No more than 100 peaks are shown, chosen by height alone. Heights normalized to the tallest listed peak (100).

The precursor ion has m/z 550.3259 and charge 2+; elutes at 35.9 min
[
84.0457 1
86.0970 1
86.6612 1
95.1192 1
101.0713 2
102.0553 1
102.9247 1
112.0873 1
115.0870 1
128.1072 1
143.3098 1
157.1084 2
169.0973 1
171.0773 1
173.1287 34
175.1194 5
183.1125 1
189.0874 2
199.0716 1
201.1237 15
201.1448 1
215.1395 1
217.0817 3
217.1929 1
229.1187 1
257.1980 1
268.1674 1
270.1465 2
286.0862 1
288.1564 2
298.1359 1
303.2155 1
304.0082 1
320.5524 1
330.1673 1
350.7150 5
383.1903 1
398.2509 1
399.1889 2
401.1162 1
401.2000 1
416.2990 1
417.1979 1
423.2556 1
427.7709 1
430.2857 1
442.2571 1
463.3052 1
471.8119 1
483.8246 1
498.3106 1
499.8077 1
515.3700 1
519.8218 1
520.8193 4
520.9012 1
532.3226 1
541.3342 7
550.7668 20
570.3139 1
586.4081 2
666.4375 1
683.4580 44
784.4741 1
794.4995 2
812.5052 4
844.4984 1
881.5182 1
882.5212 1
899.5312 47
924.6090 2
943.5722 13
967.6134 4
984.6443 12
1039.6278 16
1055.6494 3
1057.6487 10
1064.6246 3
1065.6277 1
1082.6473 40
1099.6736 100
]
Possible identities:
#1 TVSEPAVIKR 99%
Theoretical neutral mass: 1098.6397 Da | Explained intensity: 40% | Cleavages seen: 9 of 9 | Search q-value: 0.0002 | Species: Homo sapiens | Precursor neutral mass: 1098.637 Da
What each peak is:
84.05,immonium E-H2O
86.10,immonium L/I
102.06,immonium E
112.09,immonium R-NH3
157.11,y1-H2O
169.10,PA internal
173.13,a2
175.12,y1
183.11,b2-H2O
189.09,SE-CO internal
199.07,SE-H2O internal
201.12,b2
217.08,SE internal
268.17,PAV internal
270.15,b3-H2O
288.16,b3
303.22,y2
399.19,b4-H2O
416.30,y3
417.20,b4
499.81,y9^2
515.37,y4
586.41,y5
666.44,y6-NH3
683.46,y6
812.51,y7
881.52,y8-H2O
882.52,y8-H2O 13C
899.53,y8

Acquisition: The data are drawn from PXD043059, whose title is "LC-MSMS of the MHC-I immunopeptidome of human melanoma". Sampled organism(s): Homo sapiens. Sample details: extract: MHC class I immunoprecipitated peptides. The peptides under study were measured in the absence of a protease digestion step. Measured on orbitrap.